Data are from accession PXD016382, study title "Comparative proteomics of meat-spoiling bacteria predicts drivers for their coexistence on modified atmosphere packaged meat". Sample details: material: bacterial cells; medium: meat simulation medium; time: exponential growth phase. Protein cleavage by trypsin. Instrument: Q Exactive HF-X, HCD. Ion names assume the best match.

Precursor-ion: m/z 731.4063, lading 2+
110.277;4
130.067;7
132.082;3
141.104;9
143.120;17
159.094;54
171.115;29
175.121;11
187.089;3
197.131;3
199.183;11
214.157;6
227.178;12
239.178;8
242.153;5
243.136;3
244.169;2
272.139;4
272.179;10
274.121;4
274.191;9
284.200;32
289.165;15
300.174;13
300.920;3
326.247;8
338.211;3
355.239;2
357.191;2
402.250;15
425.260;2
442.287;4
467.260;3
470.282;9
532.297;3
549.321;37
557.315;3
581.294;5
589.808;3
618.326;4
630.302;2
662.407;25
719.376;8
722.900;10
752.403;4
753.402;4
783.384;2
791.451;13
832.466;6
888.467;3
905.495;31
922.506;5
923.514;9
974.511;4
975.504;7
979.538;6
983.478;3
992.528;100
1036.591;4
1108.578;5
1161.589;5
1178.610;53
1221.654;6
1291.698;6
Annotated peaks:
- y1 +R, 175.121
- y2 +N, 289.165
- y3 +L, 402.250
- y4 +F, 549.321
- y5 +I, 662.407
- y6 +E, 791.451
- y7 +N, 905.495
- y8 +S, 992.528
- y9 +W, 1178.610
- y9^2, 589.808
- y10 +L, 1291.698
- b2 +GL, 171.115
- b3 +L, 284.200
- b4 +W, 470.282
- b5 +S, 557.315
- y2-NH3, 272.139
- y4-NH3, 532.297
- y7-NH3, 888.467
- y8-H2O, 974.511
- y8-NH3, 975.504
- y9-NH3, 1161.589
- y9-NH3^2, 581.294
- b7-NH3, 783.384
- a2, 143.120
- a4, 442.287
- LL-CO internal, 199.183
- LL internal, 227.178
- EI internal, 243.136
- LW-CO internal, 272.179
- WS internal, 274.121
- LW internal, 300.174
- imm. W, 159.094
Candidate: GLLWSNEIFLNR [very high]
Share of listed intensity explained: 77%
Bond coverage: 10 of 11
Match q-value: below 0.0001
Measured neutral mass: 1460.798 Da
Probably co-isolated: QLLEFLTSAADVR (2+, m/z 731.91): b2 242.153, y2 274.191, b3 355.239, y6 618.326, y7 719.376, y8 832.466, y9 979.538, y10 1108.578